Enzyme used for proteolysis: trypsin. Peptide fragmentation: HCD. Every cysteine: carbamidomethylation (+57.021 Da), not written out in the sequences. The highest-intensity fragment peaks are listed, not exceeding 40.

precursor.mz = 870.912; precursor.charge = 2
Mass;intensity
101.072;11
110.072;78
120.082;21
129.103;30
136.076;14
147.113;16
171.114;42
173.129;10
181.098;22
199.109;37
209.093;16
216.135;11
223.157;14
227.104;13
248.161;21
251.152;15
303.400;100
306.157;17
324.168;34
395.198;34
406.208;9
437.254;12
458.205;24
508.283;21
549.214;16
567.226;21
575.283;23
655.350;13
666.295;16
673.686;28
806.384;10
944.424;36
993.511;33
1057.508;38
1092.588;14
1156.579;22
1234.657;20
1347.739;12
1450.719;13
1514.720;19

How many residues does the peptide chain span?
14 amino acid residues.

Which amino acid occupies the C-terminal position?
Lysine, symbol K.

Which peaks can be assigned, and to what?
120.08 = F immonium; 129.10 = y1-H2O; 147.11 = y1; 199.11 = a2; 209.09 = b2-H2O; 227.10 = b2; 248.16 = y2; 395.20 = y3; 458.21 = internal PTCV; 508.28 = y4; 567.23 = b5-H2O; 655.35 = y5; 666.30 = b6-H2O; 806.38 = y13++; 944.42 = y7; 993.51 = y8-CH4SO; 1057.51 = y8; 1092.59 = y9-CH4SO; 1156.58 = y9; 1450.72 = y12-CH4SO; 1514.72 = y12

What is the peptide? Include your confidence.
EPPTCVLCEFIM(+15.99)TK
Confidence: 99%

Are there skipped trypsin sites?
No missed sites.

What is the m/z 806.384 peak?
m/z 806.384 is labelled y13++, which refers to the last 13 residues (PPTCVLCEFIMTK), charge 2+.